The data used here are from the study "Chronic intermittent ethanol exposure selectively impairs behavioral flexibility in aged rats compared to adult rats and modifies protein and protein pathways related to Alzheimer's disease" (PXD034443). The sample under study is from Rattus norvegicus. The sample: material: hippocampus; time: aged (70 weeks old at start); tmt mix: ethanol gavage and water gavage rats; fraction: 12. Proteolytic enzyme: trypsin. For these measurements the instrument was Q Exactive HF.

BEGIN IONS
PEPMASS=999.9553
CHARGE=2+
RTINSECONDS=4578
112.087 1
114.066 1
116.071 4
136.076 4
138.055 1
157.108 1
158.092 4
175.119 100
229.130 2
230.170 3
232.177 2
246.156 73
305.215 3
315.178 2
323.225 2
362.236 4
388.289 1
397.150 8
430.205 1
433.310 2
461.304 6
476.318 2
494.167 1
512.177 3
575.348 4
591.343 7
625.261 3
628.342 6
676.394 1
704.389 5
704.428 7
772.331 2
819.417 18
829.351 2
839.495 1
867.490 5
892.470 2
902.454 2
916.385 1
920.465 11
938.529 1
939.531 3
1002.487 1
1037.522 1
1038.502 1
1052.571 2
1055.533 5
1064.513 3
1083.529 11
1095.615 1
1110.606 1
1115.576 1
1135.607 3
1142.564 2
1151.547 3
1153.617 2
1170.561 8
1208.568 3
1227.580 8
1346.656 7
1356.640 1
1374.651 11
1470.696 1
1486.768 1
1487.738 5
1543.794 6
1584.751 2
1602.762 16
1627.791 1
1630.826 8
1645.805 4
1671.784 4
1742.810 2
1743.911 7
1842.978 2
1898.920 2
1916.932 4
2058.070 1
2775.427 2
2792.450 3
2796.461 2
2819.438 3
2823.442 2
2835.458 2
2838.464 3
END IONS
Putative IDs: {"(+304.21)-GVNEDTYSGFLDC(+47.98)AR": "90%"}
Chemical formula: C77[13C]7H128N20[15N]2O32S; Calculated mass: 1997.8961 Da; Share of listed intensity explained: 72%; Cleavages seen: 14 of 14; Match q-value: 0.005; Organism: Rattus norvegicus; Observed mass: 1997.896 Da; Stretches of unproven order: none
Fragment annotation: {"immonium R-NH3": 112.087, "immonium Y": 136.076, "y1-H2O": 157.108, "y1-NH3": 158.092, "y1": 175.119, "y2-NH3": 229.130, "y2": 246.156, "cleaved tag": 305.215, "b1": 362.236, "y3": 397.150, "a2": 433.310, "b2": 461.304, "y4-H2O": 494.167, "y4": 512.177, "b3": 575.348, "y5": 625.261, "a4": 676.394, "b4": 704.389, "y6": 772.331, "b5": 819.417, "y7": 829.351, "a6": 892.470, "b6-H2O": 902.454, "y8": 916.385, "b6": 920.465, "a7": 1055.533, "b7": 1083.529, "a8": 1142.564, "b8": 1170.561, "b9": 1227.580, "a10": 1346.656, "b10-H2O": 1356.640, "b10": 1374.651, "b11-NH3": 1470.696, "b11": 1487.738, "b12-H2O": 1584.751, "b12": 1602.762}